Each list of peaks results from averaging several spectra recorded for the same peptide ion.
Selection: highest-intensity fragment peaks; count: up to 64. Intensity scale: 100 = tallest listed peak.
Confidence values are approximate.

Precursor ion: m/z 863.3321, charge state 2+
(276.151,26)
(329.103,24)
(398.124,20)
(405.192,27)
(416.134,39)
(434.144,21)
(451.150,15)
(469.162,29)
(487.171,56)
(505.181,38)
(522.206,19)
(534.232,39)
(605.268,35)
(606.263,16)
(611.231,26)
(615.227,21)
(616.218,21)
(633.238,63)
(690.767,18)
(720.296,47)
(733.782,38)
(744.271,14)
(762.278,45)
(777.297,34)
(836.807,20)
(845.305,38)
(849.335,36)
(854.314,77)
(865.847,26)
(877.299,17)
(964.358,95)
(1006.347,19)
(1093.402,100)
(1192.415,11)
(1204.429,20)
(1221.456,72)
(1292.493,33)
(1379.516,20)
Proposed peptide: DGSSSAQEDEDAEEEK, probability 99%
Formula: C65H100N18O37
Theoretical neutral mass: 1724.6497 Da
Explained intensity: 86%
What each peak is: y2 (276.151), b4-H2O (329.103), y3 (405.192), b5-H2O (416.134), b5 (434.144), b6-H2O (487.171), b6 (505.181), y4 (534.232), y5 (605.268), y5 13C (606.263), y10++ (611.231), b7-H2O (615.227), b7-NH3 (616.218), b7 (633.238), y6 (720.296), y13++ (733.782), b8-H2O (744.271), b8 (762.278), y14++ (777.297), y7 (849.335), prec-H2O++ (854.314), b9 (877.299), y8 (964.358), b10 (1006.347), y9 (1093.402), b12 (1192.415), y10-NH3 (1204.429), y10 (1221.456), y11 (1292.493), y12 (1379.516)

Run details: Source species: Zea mays. Fragmentation method: CID.